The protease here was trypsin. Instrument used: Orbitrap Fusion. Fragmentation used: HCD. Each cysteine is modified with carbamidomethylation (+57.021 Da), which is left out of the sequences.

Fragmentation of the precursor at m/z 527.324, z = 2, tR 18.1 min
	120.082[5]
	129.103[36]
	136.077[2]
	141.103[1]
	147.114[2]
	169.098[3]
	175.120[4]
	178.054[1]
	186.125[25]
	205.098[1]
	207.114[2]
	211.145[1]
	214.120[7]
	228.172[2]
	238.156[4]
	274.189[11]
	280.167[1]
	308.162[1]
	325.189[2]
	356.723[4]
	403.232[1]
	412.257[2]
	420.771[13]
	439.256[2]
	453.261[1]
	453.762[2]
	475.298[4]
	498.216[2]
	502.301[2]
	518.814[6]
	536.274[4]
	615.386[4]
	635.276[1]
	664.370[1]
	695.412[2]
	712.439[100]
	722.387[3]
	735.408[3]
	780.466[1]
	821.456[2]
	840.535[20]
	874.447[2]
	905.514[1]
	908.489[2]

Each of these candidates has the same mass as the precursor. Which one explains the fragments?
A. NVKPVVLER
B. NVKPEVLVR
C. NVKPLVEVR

Answer: C

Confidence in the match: 99%
Annotation: [(712.439, "y6"), (186.125, "a2"), (840.535, "y7"), (420.771, "y7(2+)"), (274.189, "y2"), (214.120, "b2"), (518.814, "p-17(2+)"), (356.723, "y6(2+)"), (615.386, "y5"), (175.120, "y1"), (412.257, "y7-17(2+)"), (228.172, "internal VK"), (502.301, "y4"), (439.256, "internal PLVE"), (695.412, "y6-17"), (325.189, "b3-17"), (403.232, "y3"), (211.145, "internal PL"), (780.466, "b7")]